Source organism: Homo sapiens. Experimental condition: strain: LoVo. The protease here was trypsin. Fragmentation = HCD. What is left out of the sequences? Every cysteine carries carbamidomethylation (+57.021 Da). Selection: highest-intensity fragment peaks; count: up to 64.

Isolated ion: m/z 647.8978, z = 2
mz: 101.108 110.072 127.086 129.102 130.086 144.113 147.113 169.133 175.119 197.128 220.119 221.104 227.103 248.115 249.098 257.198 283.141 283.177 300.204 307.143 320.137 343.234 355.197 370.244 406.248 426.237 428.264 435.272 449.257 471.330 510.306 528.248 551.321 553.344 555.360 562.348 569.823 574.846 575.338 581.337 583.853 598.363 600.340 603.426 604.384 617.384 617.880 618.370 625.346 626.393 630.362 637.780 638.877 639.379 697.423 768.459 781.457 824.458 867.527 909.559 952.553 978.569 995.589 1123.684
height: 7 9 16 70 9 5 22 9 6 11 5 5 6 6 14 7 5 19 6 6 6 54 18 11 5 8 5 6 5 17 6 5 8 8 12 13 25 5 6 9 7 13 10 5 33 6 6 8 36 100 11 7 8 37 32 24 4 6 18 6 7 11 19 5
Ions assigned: 101.11: immonium K; 129.10: y1-18; 130.09: y1-17; 144.11: a1; 147.11: y1; 283.18: b2-17; 300.20: b2; 343.23: y3; 355.20: internal PEK; 426.24: internal APEK; 428.26: b3; 471.33: y4; 510.31: b4-17; 551.32: internal PEKPV; 553.34: y10-18^2+; 562.35: y10^2+; 574.85: b10^2+; 581.34: b5-17; 598.36: b5; 639.38: precursor-17^2+; 697.42: y6; 768.46: y7; 824.46: b7; 867.53: y8; 952.55: b8; 978.57: y9-17; 995.59: y9; 1123.68: y10
Candidates, best first:
1. [Carbamyl]-KKQVAPEKPVK (0.99)
Mods: carbamylation on the N-terminus; Chemical formula: C58H103N17O16; Theoretical neutral mass: 1293.7769 Da; Precursor mass error: +3.2 ppm; Share of listed intensity explained: 52%; Bonds covered: 8 of 10; Protein match: Activated RNA polymerase II transcriptional coactivator p15 (SUB1, P53999); Residues: 28-38; Species: Homo sapiens; Residues the ladder does not order: P6-E7, P9-V10